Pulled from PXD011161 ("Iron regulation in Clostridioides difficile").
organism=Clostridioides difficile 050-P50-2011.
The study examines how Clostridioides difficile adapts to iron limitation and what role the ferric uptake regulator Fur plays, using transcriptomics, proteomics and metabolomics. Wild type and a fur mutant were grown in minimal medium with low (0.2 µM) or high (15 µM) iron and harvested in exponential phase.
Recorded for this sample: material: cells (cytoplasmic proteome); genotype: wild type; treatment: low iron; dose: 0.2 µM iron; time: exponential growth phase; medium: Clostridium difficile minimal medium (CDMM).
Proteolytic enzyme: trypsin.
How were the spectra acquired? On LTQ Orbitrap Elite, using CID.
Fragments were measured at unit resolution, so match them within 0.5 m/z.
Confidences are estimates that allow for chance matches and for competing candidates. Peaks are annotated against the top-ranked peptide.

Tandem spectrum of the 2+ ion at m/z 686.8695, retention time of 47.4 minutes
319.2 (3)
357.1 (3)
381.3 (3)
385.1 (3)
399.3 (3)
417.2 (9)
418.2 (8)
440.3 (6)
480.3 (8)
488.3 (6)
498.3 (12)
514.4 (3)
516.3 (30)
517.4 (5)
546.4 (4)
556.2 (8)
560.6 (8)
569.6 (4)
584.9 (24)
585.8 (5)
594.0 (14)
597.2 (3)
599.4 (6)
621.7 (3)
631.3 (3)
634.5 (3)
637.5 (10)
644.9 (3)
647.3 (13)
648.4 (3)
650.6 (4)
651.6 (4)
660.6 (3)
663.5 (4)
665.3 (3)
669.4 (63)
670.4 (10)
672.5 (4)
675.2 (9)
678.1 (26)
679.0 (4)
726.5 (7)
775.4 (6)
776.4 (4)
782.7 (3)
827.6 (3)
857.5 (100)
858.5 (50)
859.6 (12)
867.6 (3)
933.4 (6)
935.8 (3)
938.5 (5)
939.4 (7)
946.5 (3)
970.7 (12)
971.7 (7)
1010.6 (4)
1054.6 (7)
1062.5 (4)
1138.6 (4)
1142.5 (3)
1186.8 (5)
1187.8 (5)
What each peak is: 319.2: y3+ +GDK, 418.2: y4+ +V, 546.4: y5+ +Q, 647.3: y6+ +T, 857.5: y8+ +PL, 970.7: y9+ +L, 594.0: y11++ +SE, 637.5: y12++ +S, 516.3: b5+, 726.5: b7+ +PL, 1054.6: b10+ +TQV, 584.9: y11-H2O++, 385.1: b4-H2O+, 498.3: b5-H2O+, 938.5: b9-NH3+, 488.3: a5+, 678.1: precursor-H2O++, 517.4: b5+ isotope, 648.4: y6+ isotope, 858.5: y8+ isotope, 971.7: y9+ isotope
Sequences that fit:
  VSSELPLTQVGDK, 0.99
Theoretical neutral mass: 1371.7246 Da; Matched intensity: 57%; Neutral mass: 1371.724 Da